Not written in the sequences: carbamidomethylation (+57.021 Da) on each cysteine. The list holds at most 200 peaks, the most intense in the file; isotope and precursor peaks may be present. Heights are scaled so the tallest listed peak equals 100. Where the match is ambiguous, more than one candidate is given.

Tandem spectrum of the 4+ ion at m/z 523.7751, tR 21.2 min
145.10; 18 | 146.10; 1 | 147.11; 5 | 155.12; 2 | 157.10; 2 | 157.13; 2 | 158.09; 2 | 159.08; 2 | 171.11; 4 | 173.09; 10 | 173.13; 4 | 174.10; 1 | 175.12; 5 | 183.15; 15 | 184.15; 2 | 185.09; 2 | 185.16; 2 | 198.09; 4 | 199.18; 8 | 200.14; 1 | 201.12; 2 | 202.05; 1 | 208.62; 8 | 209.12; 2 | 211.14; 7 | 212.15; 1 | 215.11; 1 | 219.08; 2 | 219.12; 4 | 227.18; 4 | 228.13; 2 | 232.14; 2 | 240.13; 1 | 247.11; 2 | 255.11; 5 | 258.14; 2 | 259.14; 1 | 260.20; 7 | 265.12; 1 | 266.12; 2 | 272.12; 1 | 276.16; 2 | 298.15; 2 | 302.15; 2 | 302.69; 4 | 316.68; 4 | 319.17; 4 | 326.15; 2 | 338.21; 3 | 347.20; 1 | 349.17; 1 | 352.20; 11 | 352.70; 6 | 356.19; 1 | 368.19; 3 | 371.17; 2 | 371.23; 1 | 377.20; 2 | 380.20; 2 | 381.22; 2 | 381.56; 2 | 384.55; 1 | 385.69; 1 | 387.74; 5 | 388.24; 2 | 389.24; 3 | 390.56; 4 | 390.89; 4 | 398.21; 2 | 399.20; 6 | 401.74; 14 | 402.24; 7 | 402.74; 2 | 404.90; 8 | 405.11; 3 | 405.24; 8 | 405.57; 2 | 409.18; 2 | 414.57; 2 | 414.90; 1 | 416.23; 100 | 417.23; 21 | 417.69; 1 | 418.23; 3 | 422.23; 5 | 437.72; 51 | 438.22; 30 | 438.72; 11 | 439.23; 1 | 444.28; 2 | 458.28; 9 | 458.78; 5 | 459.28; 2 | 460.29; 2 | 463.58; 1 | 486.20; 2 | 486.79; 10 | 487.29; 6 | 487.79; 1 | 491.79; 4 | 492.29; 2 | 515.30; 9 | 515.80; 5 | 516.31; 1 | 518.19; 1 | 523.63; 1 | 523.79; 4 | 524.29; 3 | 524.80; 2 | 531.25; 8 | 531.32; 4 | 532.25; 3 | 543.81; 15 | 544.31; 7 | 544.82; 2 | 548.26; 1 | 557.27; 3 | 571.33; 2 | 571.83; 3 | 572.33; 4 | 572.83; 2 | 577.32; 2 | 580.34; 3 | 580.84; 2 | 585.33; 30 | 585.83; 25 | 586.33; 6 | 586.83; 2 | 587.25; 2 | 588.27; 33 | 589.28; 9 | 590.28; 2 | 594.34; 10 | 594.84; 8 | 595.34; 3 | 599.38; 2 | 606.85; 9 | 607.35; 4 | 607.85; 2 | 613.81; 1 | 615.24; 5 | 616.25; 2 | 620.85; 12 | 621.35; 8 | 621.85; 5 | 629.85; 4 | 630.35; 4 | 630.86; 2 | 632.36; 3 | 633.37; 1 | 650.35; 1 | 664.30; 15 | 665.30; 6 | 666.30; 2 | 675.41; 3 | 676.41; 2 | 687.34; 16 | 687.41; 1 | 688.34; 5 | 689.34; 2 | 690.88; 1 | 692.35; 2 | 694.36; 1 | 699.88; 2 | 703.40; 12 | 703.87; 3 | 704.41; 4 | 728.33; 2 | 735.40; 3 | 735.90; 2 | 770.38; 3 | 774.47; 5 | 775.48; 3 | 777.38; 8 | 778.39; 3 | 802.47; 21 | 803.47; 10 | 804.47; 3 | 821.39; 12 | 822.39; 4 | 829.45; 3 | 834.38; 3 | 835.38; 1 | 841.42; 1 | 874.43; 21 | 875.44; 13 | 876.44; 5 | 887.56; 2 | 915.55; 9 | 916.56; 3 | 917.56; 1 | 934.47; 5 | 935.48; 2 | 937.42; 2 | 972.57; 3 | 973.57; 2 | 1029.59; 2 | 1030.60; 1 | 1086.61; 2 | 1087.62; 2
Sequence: AGHRPIAVLGGGTAM[Oxidation]VGDPSGR
Probability: 99%
PTMs: oxidation on M15
Formula: C87H146N30O28S
Calculated mass: 2091.0644 Da
Explained intensity: 62%
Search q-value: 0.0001
Source protein: Tyrosine--tRNA ligase (tyrS, L7VLL2)
Position in protein: 63-84
Protein's organism: Thermoclostridium stercorarium
Neutral mass: 2091.071 Da
Interpreted peaks: 175.12 y1, 232.14 y2, 319.17 y3, 416.23 y4, 208.62 y4++, 531.25 y5, 588.27 y6, 687.34 y7, 834.38 y8, 417.69 y8++, 266.12 b3, 422.23 b4, 632.36 b6, 316.68 b6++, 703.40 b7, 352.20 b7++, 802.47 b8, 401.74 b8++, 915.55 b9, 458.28 b9++, 972.57 b10, 486.79 b10++, 1029.59 b11, 515.30 b11++, 1086.61 b12, 543.81 b12++, 594.34 b13++, 629.85 b14++, 158.09 y1-NH3, 215.11 y2-NH3, 302.15 y3-NH3, 398.21 y4-H2O, 399.20 y4-NH3, 770.38 y8-CH4SO, 385.69 y8-CH4SO++, 409.18 y8-NH3++, 841.42 y9-CH4SO, 585.33 b13-H2O++, 620.85 b14-H2O++, 694.36 b15-H2O++, 675.41 a7, 774.47 a8, 887.56 a9, 145.10 TA-CO internal, 157.10 VG internal, 159.08 GT internal, 171.11 AV internal, 173.09 TA internal, 183.15 PI-CO internal, 185.09 PS internal, 211.14 PI internal, 219.08 AM[Oxidation] internal, 219.12 M[Oxidation]V-CO internal, 228.13 LGG internal, 247.11 M[Oxidation]V internal, 272.12 VGD internal, 146.10 TA-CO internal M+1, 174.10 TA internal M+1, 184.15 PI-CO internal M+1, 209.12 y4++ M+1, 212.15 PI internal M+1, 352.70 b7++ M+1, 402.24 b8++ M+1, 402.74 b8++ M+2, 417.23 y4 M+1, 418.23 y4 M+2, 458.78 b9++ M+1, 459.28 b9++ M+2, 487.29 b10++ M+1, 487.79 b10++ M+2, 515.80 b11++ M+1, 516.31 b11++ M+2, 532.25 y5 M+1, 544.31 b12++ M+1, 544.82 b12++ M+2, 585.83 b13-H2O++ M+1, 586.33 b13-H2O++ M+2, 586.83 b13-H2O++ M+3, 589.28 y6 M+1, 590.28 y6 M+2, 594.84 b13++ M+1, 595.34 b13++ M+2, 621.35 b14-H2O++ M+1, 621.85 b14-H2O++ M+2, 630.35 b14++ M+1, 630.86 b14++ M+2, 633.37 b6 M+1, 676.41 a7 M+1, 688.34 y7 M+1, 689.34 y7 M+2, 704.41 b7 M+1, 775.48 a8 M+1, 803.47 b8 M+1, 804.47 b8 M+2, 835.38 y8 M+1, 916.56 b9 M+1, 917.56 b9 M+2, 973.57 b10 M+1, 1030.60 b11 M+1, 1087.62 b12 M+1

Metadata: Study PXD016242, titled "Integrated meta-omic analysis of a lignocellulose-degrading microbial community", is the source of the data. Conditions of this sample: organism: SEM1b microbial consortium (Ruminiclostridium thermocellum, Coprothermobacter proteolyticus, Methanothermobacter thermautotrophicus and others); material: cells from culture; medium: spruce cellulose medium; time: 23 h. Protease for the digest: trypsin. Data were collected with HCD fragmentation on Q Exactive.